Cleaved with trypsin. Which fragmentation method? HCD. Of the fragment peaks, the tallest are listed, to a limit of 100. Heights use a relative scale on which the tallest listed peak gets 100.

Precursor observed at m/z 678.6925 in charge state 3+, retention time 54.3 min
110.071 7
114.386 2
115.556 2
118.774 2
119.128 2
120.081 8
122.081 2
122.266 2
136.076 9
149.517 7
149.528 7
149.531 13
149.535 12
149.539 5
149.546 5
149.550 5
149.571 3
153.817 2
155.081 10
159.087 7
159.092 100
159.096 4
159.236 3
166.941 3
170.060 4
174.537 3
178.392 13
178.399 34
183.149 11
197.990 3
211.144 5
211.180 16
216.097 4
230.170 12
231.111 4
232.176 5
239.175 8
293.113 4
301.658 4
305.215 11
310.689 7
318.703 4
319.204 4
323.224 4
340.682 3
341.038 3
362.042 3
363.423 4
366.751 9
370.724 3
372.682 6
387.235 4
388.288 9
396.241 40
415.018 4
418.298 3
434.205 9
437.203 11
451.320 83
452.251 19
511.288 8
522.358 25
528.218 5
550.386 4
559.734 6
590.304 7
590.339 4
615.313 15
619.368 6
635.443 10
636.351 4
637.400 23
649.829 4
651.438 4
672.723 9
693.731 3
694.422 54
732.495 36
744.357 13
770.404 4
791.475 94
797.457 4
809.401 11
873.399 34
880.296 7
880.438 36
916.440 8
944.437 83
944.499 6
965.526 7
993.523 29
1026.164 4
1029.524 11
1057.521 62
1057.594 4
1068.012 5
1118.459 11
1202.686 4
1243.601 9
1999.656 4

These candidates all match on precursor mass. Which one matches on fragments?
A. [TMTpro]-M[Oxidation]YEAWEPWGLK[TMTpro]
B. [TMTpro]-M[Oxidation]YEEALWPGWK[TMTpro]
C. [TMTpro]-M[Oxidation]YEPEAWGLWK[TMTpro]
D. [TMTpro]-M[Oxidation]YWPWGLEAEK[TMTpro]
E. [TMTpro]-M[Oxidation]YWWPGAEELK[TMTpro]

Chosen: B ([TMTpro]-M[Oxidation]YEEALWPGWK[TMTpro]).

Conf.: confident, 99%
Peak identities:
136.076 Y immonium
155.081 internal-PG
159.092 W immonium
293.113 internal-YE
305.215 intact tag
310.689 y2-NH3++
319.204 y2++
396.241 y4++
451.320 y1+
452.251 b1+
615.313 b2+
637.400 y2+
694.422 y3+
744.357 b3+
791.475 y4+
809.401 b4-CH4SO+
873.399 b4+
880.438 b5-CH4SO+
916.440 a5+
944.437 b5+
993.523 b6-CH4SO+
1029.524 a6+
1057.521 b6+
1243.601 b7+